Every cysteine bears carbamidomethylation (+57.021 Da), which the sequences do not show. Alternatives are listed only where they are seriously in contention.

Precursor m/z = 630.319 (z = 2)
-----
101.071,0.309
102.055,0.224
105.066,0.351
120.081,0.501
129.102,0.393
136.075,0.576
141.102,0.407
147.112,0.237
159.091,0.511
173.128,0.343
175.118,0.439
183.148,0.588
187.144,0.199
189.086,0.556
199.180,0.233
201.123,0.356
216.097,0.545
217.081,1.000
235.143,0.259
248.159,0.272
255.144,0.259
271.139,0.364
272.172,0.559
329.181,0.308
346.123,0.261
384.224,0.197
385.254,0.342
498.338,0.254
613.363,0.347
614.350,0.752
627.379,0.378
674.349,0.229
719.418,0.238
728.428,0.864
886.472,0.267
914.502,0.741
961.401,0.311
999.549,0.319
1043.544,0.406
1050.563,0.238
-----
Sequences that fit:
1. SEEWTEILPR	99%
Modifications: none; Molecular formula: C56H86N14O19; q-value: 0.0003; Protein match: Allantoate amidinohydrolase (LOC116290429, A0A6P8HCI4); Location: 147-156; Neutral mass: 1258.623 Da
Peaks accounted for:
-----
101.071,0.309 "?"
102.055,0.224 "imm E"
105.066,0.351 "?"
120.081,0.501 "?"
129.102,0.393 "?"
136.075,0.576 "?"
141.102,0.407 "?"
147.112,0.237 "?"
159.091,0.511 "imm W"
173.128,0.343 "?"
175.118,0.439 "y1"
183.148,0.588 "?"
187.144,0.199 "?"
189.086,0.556 "a2"
199.180,0.233 "?"
201.123,0.356 "?"
216.097,0.545 "?"
217.081,1.000 "b2"
235.143,0.259 "?"
248.159,0.272 "?"
255.144,0.259 "y2-NH3"
271.139,0.364 "?"
272.172,0.559 "y2"
329.181,0.308 "?"
346.123,0.261 "b3"
384.224,0.197 "?"
385.254,0.342 "y3"
498.338,0.254 "y4"
613.363,0.347 "?"
614.350,0.752 "?"
627.379,0.378 "y5"
674.349,0.229 "?"
719.418,0.238 "?"
728.428,0.864 "y6"
886.472,0.267 "?"
914.502,0.741 "y7"
961.401,0.311 "?"
999.549,0.319 "?"
1043.544,0.406 "y8"
1050.563,0.238 "?"
-----

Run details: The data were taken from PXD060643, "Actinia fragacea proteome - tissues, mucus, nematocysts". The sample originates from Actinia fragacea. Conditions of this sample: material: nematocysts; extract: SDT buffer protein extract, trypsin digest. The protease used was trypsin. Mass spectrometer: Q Exactive HF.